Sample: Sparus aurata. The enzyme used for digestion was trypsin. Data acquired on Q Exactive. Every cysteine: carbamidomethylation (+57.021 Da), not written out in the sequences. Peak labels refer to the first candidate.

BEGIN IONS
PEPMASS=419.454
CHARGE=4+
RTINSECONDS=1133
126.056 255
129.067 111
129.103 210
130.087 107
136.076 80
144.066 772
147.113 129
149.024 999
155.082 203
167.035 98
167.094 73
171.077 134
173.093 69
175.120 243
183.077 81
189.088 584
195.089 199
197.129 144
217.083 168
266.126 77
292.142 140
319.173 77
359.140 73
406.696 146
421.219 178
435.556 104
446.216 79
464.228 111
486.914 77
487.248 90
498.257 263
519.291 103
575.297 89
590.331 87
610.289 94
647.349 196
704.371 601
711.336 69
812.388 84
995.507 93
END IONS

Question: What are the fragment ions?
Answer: y1 at 175.120 | a2 at 189.088 | b2 at 217.083 | int. GHA at 266.126 | int. PGH at 292.142 | y9 2+ at 421.219 | y14 3+ at 435.556 | int. PGHAT at 464.228 | y16 3+ at 486.914 | y16 3+ iso1 at 487.248 | y11 2+ at 498.257 | y5 at 519.291 | y13-H2O 2+ at 575.297 | y6 at 590.331 | y7 at 647.349 | y8 at 704.371 | y11 at 995.507

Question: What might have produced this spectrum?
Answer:
1) DTPGHATPGHGGATGSVR (0.99)

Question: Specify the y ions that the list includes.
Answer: y1, y5, y6, y7, y8, y9, y11, y14 and y16.